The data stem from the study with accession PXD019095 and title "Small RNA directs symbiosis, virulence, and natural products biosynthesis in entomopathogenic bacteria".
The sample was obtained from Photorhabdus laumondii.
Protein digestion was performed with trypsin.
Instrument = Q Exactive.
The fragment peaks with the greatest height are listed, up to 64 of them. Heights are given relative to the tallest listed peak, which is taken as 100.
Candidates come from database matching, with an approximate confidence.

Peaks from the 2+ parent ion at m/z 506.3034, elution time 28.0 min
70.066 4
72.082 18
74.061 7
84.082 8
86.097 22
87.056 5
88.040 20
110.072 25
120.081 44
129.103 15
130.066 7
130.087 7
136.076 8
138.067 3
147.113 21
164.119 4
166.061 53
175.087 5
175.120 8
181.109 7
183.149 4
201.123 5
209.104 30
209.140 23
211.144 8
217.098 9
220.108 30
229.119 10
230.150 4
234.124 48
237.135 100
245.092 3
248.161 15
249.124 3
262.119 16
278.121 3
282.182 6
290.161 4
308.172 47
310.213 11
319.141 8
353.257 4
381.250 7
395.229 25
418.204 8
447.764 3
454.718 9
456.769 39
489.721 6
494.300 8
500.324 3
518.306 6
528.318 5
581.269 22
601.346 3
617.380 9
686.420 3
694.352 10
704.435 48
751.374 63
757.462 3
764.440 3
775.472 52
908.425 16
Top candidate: VHAPLVFTK
Confidence in the match: very strong, 99%
Chemical formula: C49H78N12O11
Share of listed intensity explained: 62%
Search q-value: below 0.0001
Measured neutral mass: 1010.592 Da
Assigned peaks:
70.066 → imm P
72.082 → imm V
74.061 → imm T
84.082 → imm K-NH3
86.097 → imm L/I
110.072 → imm H
120.081 → imm F
129.103 → y1-H2O
130.087 → y1-NH3
147.113 → y1
181.109 → internal HA-CO
183.149 → internal PL-CO
209.104 → internal HA
209.140 → a2
211.144 → internal PL
230.150 → y2-H2O
237.135 → b2
248.161 → y2
249.124 → internal FT
282.182 → internal APL
290.161 → b3-H2O
308.172 → b3
310.213 → internal PLV
381.250 → internal APLV
395.229 → y3
447.764 → y8-H2O²⁺
456.769 → y8²⁺
494.300 → y4
518.306 → b5
617.380 → b6
686.420 → y6-H2O
704.435 → y6
757.462 → y7-H2O
764.440 → b7
775.472 → y7
Likely also present: NFGLYNER [z=2] - y1 175.120, b2 262.119, b3 319.141, y3 418.204, y4 581.269, y5 694.352, y6 751.374